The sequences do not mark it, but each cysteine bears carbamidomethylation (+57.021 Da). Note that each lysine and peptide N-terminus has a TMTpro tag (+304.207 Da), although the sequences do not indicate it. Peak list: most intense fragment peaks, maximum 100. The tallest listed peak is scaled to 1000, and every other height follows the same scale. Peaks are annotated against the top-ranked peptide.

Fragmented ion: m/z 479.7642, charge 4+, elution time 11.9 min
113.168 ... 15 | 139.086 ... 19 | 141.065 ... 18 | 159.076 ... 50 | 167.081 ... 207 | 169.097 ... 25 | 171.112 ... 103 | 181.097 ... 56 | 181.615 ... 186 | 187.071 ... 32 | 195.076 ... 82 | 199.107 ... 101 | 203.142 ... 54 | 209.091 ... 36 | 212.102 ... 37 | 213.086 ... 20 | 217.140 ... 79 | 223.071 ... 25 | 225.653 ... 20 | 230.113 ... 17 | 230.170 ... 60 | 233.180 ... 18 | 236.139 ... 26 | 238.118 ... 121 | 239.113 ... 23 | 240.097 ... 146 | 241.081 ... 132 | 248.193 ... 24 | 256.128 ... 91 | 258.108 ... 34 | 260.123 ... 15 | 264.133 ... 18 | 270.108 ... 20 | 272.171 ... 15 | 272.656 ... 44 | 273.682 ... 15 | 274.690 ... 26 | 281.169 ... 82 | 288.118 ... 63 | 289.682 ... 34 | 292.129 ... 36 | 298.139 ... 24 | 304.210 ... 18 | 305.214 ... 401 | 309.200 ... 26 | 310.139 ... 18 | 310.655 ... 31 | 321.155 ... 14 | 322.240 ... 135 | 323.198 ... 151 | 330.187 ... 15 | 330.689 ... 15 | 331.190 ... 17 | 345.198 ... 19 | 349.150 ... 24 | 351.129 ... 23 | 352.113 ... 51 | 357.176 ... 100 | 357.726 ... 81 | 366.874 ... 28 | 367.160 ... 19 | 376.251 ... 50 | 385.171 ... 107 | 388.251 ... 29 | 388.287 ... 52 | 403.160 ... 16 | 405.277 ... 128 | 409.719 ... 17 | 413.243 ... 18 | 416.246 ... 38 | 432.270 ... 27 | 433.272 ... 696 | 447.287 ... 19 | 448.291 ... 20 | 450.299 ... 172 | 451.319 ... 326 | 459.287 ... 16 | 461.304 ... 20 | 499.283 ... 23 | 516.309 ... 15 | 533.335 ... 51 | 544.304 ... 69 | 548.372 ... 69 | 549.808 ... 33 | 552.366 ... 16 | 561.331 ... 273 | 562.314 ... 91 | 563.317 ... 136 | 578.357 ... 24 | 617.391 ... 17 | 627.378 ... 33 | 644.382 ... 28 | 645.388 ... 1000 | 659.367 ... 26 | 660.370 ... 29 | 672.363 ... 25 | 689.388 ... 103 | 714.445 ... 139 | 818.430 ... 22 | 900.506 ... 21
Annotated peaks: 451.319 [y1], 548.372 [y2], 274.690 [y2++], 617.391 [y3], 309.200 [y3++], 714.445 [y4], 357.726 [y4++], 900.506 [y6], 549.808 [y8++], 433.272 [b1], 561.331 [b2], 689.388 [b3], 818.430 [b4], 413.243 [y5-H2O++], 544.304 [b2-NH3], 672.363 [b3-NH3], 405.277 [a1], 533.335 [a2], 238.118 [internal PTG-H2O], 256.128 [internal PTG], 264.133 [internal PS[Dehydrated]P], 270.108 [internal TGE-H2O], 288.118 [internal TGE], 385.171 [internal EPTG], 305.214 [cleaved tag]
Likeliest peptide: QQQEPTGEPS[Dehydrated]PK 0.90
Calculated mass: 1915.0296 Da
Intensity explained: 40%
From protein: High mobility group protein HMGI-C (HMGA2, P52926)
Protein's organism: Homo sapiens

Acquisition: Organism of origin: Homo sapiens. Digestion of the proteins employed trypsin. Acquisition: HCD on Orbitrap Eclipse.